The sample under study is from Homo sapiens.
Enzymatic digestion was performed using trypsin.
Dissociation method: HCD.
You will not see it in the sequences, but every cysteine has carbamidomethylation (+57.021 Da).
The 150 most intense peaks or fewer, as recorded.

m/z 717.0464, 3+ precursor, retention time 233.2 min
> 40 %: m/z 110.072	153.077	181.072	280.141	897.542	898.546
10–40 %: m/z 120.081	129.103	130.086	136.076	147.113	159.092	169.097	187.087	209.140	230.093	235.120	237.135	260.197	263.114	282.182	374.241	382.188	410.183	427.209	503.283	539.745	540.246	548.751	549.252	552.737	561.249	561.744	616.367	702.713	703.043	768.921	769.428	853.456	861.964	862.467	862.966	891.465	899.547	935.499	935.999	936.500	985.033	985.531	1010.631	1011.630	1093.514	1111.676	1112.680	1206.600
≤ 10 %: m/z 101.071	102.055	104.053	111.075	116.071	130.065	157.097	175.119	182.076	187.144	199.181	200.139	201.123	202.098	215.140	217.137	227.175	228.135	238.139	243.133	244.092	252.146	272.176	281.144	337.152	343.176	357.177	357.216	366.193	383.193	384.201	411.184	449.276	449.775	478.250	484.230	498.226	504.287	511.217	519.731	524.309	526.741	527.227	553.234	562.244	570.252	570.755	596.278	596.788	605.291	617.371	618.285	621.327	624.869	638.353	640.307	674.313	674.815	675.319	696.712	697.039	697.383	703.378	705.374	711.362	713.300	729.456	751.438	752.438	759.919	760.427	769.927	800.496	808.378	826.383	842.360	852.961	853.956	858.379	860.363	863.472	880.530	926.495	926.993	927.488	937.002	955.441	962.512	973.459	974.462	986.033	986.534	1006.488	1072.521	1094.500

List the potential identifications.
1. (+43.01)-HVFWGSGSHTLPALLENLK | 99%

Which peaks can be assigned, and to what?
imm. E at 102.055, imm. H at 110.072, imm. H isotope at 111.075, imm. F at 120.081, y1-H2O at 129.103, y1-NH3 at 130.086, y1 at 147.113, a1 at 153.077, imm. W at 159.092, int(PA) at 169.097, b1 at 181.072, b1 isotope at 182.076, int(TL-CO) at 187.144, int(LL-CO) at 199.181, int(NL-CO) at 200.139, int(TL) at 215.140, int(LL) at 227.175, int(NL) at 228.135, int(LE) at 243.133, int(EN) at 244.092, y4^2 at 252.146, y2 at 260.197, b2 at 280.141, b2 isotope at 281.144, int(LPA) at 282.182, int(LEN) at 357.177, y3-NH3 at 357.216, y3 at 374.241, b3 at 427.209, y8^2 at 449.276, y8^2 isotope at 449.775, y4 at 503.283, y4 isotope at 504.287, b9^2 at 519.731, int(PALLE) at 524.309, b10-H2O^2 at 561.249, b10^2 at 570.252, b10^2 isotope at 570.755, y5 at 616.367, y5 isotope at 617.371, y11^2 at 624.869, int(PALLEN) at 638.353, y6 at 729.456, y15-H2O^2 at 759.919, y15-H2O^2 isotope at 760.427, y15^2 at 768.921, y15^2 isotope at 769.428, y15^2 2nd isotope at 769.927, y7 at 800.496, y16-H2O^2 at 852.961, y16-NH3^2 at 853.456, y16-NH3^2 isotope at 853.956, y16^2 at 861.964, y16^2 isotope at 862.467, y16^2 2nd isotope at 862.966, y16^2 3rd isotope at 863.472, y8 at 897.542, y8 isotope at 898.546, y8 2nd isotope at 899.547, y17-H2O^2 at 926.495, y17-H2O^2 isotope at 926.993, y17-H2O^2 2nd isotope at 927.488, y17^2 at 935.499, y17^2 isotope at 935.999, y17^2 2nd isotope at 936.500, y17^2 3rd isotope at 937.002, y18^2 at 985.033, y18^2 isotope at 985.531, y18^2 2nd isotope at 986.033, y18^2 3rd isotope at 986.534, y9 at 1010.631, y9 isotope at 1011.630, y10 at 1111.676, y10 isotope at 1112.680